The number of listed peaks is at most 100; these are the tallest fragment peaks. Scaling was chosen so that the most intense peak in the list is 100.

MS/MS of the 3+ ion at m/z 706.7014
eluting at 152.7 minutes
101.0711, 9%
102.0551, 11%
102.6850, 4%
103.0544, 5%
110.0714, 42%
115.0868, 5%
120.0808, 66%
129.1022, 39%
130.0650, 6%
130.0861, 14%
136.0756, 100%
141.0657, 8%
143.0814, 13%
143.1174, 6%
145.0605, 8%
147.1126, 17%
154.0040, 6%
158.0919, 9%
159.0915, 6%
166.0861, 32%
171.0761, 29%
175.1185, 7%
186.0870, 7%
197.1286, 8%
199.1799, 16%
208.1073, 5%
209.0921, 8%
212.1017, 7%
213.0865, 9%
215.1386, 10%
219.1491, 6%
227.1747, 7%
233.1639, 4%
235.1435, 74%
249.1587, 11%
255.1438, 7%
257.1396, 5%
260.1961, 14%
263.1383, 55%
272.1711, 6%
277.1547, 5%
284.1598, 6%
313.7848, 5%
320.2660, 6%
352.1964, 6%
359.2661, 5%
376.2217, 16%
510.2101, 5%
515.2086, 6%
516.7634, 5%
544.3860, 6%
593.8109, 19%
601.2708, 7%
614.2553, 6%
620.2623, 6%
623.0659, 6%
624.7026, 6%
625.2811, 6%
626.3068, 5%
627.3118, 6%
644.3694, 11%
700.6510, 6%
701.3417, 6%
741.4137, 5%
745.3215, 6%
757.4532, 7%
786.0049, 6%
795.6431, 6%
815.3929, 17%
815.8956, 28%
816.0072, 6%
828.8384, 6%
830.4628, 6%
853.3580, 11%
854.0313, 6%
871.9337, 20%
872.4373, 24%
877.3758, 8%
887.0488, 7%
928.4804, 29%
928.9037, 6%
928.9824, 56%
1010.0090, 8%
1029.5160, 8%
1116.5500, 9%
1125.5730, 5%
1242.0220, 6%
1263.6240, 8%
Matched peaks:
  101.0711 Q immonium
  110.0714 H immonium
  120.0808 F immonium
  129.1022 y1-H2O
  130.0861 y1-NH3
  136.0756 Y immonium
  147.1126 y1
  199.1799 internal LI-CO
  213.0865 internal PD
  227.1747 internal LI
  235.1435 a2
  249.1587 internal YL-CO
  260.1961 y2
  263.1383 b2
  277.1547 internal YL
  359.2661 y3
  376.2217 b3
  593.8109 b11++
  815.3929 y15++
  815.8956 y15++ isotope
  871.9337 y16++
  872.4373 y16++ isotope
  928.4804 y17++
  928.9824 y17++ isotope
  1010.0090 y18++
  1029.5160 y9
  1116.5500 y10
  1263.6240 y11
Proposed peptides:
#1 VYLIGTAHFSPDSQQDVLK (prob. 99%)
Formula: C96H148N24O30 | Theoretical neutral mass: 2117.0793 Da | Bonds covered: 11 of 18 | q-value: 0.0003 | Order not shown by the fragments: G5-H8, D12-D16

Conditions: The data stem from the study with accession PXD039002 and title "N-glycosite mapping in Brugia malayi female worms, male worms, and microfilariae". Sample source (organism): Brugia malayi. Recorded for this sample: material: whole worms; time: adult male; treatment: PNGase F deglycosylation in 18O water; extract: total tryptic peptides (no enrichment). Protease: trypsin. Data acquired on Q Exactive.